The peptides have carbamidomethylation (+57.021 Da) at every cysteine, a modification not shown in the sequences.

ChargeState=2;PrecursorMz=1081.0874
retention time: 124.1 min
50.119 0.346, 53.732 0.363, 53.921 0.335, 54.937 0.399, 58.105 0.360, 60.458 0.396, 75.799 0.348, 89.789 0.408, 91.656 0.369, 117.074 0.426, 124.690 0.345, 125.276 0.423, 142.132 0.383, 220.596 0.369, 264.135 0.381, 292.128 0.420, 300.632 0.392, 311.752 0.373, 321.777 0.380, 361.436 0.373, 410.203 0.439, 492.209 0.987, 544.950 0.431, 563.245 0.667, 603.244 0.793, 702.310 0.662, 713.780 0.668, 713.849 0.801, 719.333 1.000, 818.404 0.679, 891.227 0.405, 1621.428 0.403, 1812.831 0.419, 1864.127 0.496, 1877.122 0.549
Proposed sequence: QYAEAGVVPSLVAGANIAGFVK
P(correct): 60%
Matched peaks: 264.135 (a2) | 292.128 (b2) | 492.209 (b4) | 563.245 (b5) | 603.244 (b6-17) | 702.310 (b7-17) | 719.333 (b7) | 818.404 (b8)

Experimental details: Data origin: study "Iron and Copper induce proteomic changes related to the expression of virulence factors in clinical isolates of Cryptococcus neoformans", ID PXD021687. Sample from Cryptococcus neoformans VNI. The sample: strain: clinical isolate 2807 (VNI); material: cytoplasmic protein extract of yeast cells; medium: minimal medium. The digesting enzyme was trypsin. Run on Q Exactive HF.